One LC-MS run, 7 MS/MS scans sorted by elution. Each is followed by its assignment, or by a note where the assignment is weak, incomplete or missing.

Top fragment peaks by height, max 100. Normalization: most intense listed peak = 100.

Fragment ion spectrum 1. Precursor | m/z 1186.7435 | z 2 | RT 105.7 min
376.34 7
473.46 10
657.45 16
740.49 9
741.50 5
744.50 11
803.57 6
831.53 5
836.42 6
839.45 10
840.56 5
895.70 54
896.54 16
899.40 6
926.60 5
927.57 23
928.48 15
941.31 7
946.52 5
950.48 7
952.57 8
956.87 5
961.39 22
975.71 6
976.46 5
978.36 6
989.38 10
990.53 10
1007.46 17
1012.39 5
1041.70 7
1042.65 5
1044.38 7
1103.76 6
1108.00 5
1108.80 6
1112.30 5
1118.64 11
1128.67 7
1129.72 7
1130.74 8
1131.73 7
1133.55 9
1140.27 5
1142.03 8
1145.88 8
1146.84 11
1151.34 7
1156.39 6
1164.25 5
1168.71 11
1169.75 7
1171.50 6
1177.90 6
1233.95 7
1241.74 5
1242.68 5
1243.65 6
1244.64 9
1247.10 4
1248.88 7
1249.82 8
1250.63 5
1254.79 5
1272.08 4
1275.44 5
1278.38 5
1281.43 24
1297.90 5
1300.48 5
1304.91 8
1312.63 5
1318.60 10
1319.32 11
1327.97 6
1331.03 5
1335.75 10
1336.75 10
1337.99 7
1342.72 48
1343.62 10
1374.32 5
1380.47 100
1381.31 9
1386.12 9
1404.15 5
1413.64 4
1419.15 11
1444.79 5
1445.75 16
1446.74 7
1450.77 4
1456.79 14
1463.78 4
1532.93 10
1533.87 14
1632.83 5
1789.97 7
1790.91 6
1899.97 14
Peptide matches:
1. [TMT6plex]-VILNAVSGFLSNPK[TMT6plex]PK[TMT6plex] at M+1 (likely, 65%)
2. [TMT6plex]-VILNAVSGFLSN[Deamidated]PK[TMT6plex]PK[TMT6plex] (long shot, 25%)
Fragment matches (best match): 376.34 = y1; 473.46 = y2; 740.49 = b5; 741.50 = b5 iso1; 839.45 = b6; 840.56 = b6 iso1; 926.60 = b7; 927.57 = y4; 928.48 = y4 iso1; 1041.70 = y5; 1042.65 = y5 iso1; 1128.67 = y6; 1130.74 = b9; 1131.73 = b9 iso1; 1241.74 = y7; 1243.65 = b10; 1312.63 = b11-H2O; 1444.79 = b12; 1445.75 = y9; 1446.74 = y9 iso1; 1532.93 = y10

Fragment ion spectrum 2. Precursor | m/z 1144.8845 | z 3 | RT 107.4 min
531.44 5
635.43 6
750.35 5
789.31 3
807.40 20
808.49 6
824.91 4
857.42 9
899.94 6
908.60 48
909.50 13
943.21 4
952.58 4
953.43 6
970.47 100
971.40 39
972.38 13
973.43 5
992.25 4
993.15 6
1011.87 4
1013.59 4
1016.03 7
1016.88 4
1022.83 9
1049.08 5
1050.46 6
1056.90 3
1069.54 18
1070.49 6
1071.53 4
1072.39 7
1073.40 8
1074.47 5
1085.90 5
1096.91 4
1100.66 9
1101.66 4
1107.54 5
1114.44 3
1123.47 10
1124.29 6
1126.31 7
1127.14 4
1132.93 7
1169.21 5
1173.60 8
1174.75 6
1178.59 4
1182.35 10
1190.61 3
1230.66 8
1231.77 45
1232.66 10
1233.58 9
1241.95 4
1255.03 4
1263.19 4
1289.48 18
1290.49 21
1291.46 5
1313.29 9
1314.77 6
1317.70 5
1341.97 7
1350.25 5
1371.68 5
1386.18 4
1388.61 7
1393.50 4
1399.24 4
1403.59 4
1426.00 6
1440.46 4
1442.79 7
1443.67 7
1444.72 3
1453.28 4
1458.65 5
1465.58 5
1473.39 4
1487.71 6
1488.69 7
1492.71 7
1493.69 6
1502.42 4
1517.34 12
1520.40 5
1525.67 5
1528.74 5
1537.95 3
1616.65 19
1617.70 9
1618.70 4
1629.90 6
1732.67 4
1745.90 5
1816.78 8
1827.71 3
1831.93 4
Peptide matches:
1. [TMT6plex]-ALEDAQIPYSAVEQAC[Nethylmaleimide]VGYVYGDSTSGQR at M+1 (toss-up, 60%)
2. [TMT6plex]-ALEDAQIPYSAVEQ[Deamidated]AC[Nethylmaleimide]VGYVYGDSTSGQR (long shot, 20%)
Fragment matches (best match): 635.43 = y6; 750.35 = y7; 789.31 = y8-H2O; 807.40 = y8; 808.49 = y8 iso1; 857.42 = b6; 908.60 = y16++ or b15++; 970.47 = y9 or b7; 1022.83 = b16++ or y18++; 1069.54 = y10; 1070.49 = y10 iso1; 1100.66 = b18++; 1182.35 = b19++; 1230.66 = b9; 1231.77 = y22++ or b20++; 1289.48 = y12; 1313.29 = b21++; 1317.70 = b10; 1487.71 = b12; 1488.69 = b12 iso1; 1616.65 = y14; 1617.70 = y14 iso1

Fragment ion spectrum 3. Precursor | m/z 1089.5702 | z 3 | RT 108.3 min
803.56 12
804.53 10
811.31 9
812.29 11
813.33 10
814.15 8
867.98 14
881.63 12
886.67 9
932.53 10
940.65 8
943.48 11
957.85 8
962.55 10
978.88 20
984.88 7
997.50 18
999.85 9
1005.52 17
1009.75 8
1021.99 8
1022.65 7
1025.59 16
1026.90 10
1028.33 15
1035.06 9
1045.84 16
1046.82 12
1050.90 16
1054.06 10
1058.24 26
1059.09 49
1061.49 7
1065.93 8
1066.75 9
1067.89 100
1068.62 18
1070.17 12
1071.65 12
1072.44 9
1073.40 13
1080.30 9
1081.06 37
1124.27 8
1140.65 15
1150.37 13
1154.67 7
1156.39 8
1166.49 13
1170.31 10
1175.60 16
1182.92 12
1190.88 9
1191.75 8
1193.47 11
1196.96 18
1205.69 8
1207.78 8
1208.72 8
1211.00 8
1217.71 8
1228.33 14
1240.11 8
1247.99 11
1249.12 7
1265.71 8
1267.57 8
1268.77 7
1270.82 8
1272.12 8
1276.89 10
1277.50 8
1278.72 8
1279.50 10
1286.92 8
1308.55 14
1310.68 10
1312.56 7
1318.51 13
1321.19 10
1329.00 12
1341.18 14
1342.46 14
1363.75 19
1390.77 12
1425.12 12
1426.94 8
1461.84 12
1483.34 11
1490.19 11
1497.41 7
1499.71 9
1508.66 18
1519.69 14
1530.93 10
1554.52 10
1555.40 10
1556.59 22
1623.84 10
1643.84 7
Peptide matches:
1. [TMT6plex]-AWVWNTHADFADEC[Nethylmaleimide]PK[TMT6plex]PELLAIR at M+1 (very likely, 90%)
Fragment matches: 812.29 = y11++; 1071.65 = y16++; 1190.88 = y18++; 1228.33 = b16++; 1265.71 = y9; 1276.89 = b17++; 1310.68 = b9; 1483.34 = y22++; 1643.84 = b12

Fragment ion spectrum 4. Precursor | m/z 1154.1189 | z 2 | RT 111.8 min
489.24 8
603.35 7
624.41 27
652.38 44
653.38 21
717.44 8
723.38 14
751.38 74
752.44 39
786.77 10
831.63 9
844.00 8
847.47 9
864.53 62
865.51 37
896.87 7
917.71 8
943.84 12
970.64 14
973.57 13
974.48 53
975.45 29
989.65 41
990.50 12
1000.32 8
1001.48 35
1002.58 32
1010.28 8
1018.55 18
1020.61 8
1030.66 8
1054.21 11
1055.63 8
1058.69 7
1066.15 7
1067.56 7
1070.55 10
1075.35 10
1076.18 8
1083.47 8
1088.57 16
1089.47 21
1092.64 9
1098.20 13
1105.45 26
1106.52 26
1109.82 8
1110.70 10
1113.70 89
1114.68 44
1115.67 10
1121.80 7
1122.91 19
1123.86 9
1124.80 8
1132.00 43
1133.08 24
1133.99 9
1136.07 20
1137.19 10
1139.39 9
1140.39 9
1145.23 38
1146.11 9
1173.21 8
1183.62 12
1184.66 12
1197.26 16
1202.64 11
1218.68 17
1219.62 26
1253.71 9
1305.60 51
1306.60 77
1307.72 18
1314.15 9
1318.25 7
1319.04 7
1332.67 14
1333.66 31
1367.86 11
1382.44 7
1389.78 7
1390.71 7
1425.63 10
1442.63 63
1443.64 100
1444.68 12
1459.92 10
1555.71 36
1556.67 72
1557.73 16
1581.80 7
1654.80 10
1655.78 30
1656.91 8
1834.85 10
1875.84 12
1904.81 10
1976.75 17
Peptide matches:
1. [TMT6plex]-TTGYVIHSLMGSINSIMPR at M+1 (toss-up, 60%)
2. [TMT6plex]-TTGYVIHSLMGSIN[Deamidated]SIMPR (toss-up, 40%)
Fragment matches (best match): 489.24 = b3; 603.35 = y5; 652.38 = b4; 717.44 = y6; 723.38 = a5; 751.38 = b5; 752.44 = b5 iso1; 864.53 = b6; 865.51 = b6 iso1; 973.57 = a7; 974.48 = y9; 975.45 = y9 iso1; 1001.48 = b7; 1070.55 = b8-H2O; 1088.57 = b8; 1105.45 = y10; 1183.62 = b9-H2O; 1218.68 = y11; 1305.60 = y12; 1332.67 = b10; 1389.78 = b11; 1390.71 = b11 iso1; 1425.63 = y13-NH3; 1442.63 = y13; 1555.71 = y14; 1654.80 = y15

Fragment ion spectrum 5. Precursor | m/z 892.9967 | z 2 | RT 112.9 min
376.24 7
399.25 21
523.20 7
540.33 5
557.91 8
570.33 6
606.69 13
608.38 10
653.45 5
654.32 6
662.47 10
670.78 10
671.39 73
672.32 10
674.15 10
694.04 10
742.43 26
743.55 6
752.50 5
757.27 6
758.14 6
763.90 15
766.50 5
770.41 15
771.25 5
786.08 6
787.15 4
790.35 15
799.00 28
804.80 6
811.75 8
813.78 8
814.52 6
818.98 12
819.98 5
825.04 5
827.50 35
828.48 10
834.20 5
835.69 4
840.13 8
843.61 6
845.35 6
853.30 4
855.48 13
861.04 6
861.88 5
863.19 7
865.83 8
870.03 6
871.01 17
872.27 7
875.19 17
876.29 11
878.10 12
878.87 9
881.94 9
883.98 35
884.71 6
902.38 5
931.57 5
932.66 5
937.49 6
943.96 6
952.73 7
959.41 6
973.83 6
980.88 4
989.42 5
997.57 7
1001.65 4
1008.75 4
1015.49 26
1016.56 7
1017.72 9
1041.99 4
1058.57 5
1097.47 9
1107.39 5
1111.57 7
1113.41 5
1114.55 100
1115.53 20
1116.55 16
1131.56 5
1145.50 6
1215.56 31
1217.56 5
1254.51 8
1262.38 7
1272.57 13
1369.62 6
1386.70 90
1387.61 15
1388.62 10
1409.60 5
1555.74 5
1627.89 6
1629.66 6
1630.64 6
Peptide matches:
1. [TMT6plex]-AMVE[Methyl]NGGLVTGNPLGI (likely, 70%)
Fragment matches: 399.25 = y4; 570.33 = y6; 654.32 = y7-NH3; 671.39 = y7; 672.32 = y7 iso1; 752.50 = y8-H2O; 770.41 = y8 or b5-H2O; 827.50 = b6-H2O; 845.35 = b6; 883.98 = precursor-H2O++; 902.38 = b7; 1015.49 = b8; 1016.56 = b8 iso1; 1097.47 = b9-NH3; 1111.57 = y12; 1114.55 = b9; 1115.53 = b9 iso1; 1215.56 = b10; 1272.57 = b11; 1369.62 = b12-NH3; 1386.70 = b12; 1387.61 = b12 iso1

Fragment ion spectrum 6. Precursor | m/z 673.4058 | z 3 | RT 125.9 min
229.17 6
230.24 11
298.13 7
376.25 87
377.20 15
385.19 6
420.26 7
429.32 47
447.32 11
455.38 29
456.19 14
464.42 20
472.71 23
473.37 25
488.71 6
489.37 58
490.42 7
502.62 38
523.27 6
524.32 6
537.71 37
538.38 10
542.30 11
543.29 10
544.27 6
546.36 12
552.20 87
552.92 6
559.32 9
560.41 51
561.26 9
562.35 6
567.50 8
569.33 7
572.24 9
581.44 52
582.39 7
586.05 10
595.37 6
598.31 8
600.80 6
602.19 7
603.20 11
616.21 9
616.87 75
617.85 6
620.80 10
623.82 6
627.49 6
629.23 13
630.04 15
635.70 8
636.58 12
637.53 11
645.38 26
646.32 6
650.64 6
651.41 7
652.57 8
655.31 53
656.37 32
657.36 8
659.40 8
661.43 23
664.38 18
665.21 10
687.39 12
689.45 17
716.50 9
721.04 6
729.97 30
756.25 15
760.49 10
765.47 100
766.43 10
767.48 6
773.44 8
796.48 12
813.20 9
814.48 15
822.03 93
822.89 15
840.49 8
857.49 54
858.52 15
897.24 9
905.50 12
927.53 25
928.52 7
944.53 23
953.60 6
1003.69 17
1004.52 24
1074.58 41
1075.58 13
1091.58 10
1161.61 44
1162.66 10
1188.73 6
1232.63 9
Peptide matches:
1. [TMT6plex]-ALQ[Deamidated]LGTLFSPAEALK[TMT6plex] (very likely, 90%)
Fragment matches: 376.25 = y1; 377.20 = y1 iso1; 429.32 = y6++; 455.38 = b7-H2O++; 472.71 = y7++; 489.37 = y2; 490.42 = y2 iso1; 537.71 = b8++; 546.36 = y8++; 560.41 = y3; 561.26 = y3 iso1; 581.44 = b9++; 620.80 = b10-H2O++; 630.04 = b10++; 689.45 = y4; 721.04 = b12-H2O++; 760.49 = y5; 765.47 = b13++; 796.48 = b6-H2O; 814.48 = b6; 822.03 = b14++; 840.49 = y6-NH3; 857.49 = y6; 858.52 = y6 iso1; 927.53 = b7; 928.52 = b7 iso1; 944.53 = y7; 1074.58 = b8; 1075.58 = b8 iso1; 1091.58 = y8; 1161.61 = b9; 1162.66 = b9 iso1

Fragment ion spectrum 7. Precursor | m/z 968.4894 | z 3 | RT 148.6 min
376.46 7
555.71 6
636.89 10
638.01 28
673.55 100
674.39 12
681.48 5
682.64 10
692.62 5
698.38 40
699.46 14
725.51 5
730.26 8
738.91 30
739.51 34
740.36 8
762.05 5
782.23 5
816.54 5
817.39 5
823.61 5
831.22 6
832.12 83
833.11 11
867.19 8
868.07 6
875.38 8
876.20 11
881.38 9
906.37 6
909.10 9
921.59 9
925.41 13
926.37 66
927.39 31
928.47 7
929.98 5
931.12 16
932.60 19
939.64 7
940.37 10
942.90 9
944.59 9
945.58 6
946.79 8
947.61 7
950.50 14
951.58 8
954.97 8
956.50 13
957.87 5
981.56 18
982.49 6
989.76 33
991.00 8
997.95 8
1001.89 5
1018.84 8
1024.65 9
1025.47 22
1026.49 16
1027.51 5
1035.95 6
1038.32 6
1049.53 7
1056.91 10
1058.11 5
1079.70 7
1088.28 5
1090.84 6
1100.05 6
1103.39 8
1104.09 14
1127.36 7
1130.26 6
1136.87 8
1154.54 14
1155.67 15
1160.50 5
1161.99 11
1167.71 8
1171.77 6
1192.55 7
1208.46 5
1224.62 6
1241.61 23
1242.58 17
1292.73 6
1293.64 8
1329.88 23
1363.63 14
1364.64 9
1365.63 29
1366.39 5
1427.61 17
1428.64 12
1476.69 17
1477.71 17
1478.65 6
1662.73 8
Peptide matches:
1. [TMT6plex]-VFC[Nethylmaleimide]YNPLTAIWSEVC[Nethylmaleimide]PLNQAR (near certain, 99%)
Fragment matches: 698.38 = y6; 699.46 = y6 iso1; 738.91 = b10++; 832.12 = b11++; 875.38 = b12++; 926.37 = y7; 927.39 = y7 iso1; 931.12 = b13-H2O++; 940.37 = b13++; 981.56 = b5; 982.49 = b5 iso1; 989.76 = b14++; 1018.84 = y17++; 1025.47 = y8; 1026.49 = y8 iso1; 1103.39 = b15++; 1154.54 = y9; 1241.61 = y10; 1242.58 = y10 iso1; 1292.73 = b8; 1329.88 = b19++; 1363.63 = b9; 1364.64 = b9 iso1; 1365.63 = b20++; 1427.61 = y11; 1428.64 = y11 iso1; 1476.69 = b10; 1477.71 = b10 iso1; 1662.73 = b11

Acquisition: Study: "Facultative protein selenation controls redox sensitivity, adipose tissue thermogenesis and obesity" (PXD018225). Derived from Mus musculus. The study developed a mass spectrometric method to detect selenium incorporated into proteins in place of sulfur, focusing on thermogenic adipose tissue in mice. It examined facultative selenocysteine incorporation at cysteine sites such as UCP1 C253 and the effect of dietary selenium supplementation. The enzyme used for digestion was trypsin. Fragmentation was carried out by CID, with LTQ Orbitrap Velos as the instrument. Expect fragment mass errors of up to 0.5 m/z.